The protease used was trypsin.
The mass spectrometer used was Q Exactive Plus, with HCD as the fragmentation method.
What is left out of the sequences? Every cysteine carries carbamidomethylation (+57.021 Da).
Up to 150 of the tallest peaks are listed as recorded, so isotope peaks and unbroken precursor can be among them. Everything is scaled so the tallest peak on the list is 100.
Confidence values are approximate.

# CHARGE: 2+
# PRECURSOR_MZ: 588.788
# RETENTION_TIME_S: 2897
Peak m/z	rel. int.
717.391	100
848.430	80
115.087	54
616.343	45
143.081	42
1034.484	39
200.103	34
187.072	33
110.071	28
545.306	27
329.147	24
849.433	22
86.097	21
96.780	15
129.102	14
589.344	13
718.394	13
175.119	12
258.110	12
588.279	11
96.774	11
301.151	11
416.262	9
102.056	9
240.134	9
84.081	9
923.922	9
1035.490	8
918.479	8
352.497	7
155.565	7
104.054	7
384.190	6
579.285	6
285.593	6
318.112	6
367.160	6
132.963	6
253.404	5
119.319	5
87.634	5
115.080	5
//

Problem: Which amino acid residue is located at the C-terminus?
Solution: R (arginine).

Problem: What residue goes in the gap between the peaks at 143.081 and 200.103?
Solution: The gap amounts to 57.022; the matching residue is glycine (G) at residue mass 57.021.

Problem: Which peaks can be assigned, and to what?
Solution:
y1 +R: 175.119
y3 +QL: 416.262
y4 +E: 545.306
y5 +A: 616.343
y6 +T: 717.391
y7 +M: 848.430
b2 +AA: 143.081
b3 +G: 200.103
b4 +E: 329.147
a2: 115.087
a4: 301.151
int. GE: 187.072
int. EQ: 258.110
int. GEM: 318.112
imm L/I: 86.097
imm E: 102.056
imm M: 104.054
y6 M+1: 718.394
y7 M+1: 849.433

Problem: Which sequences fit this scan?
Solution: AAGEMTAEQLR, 99%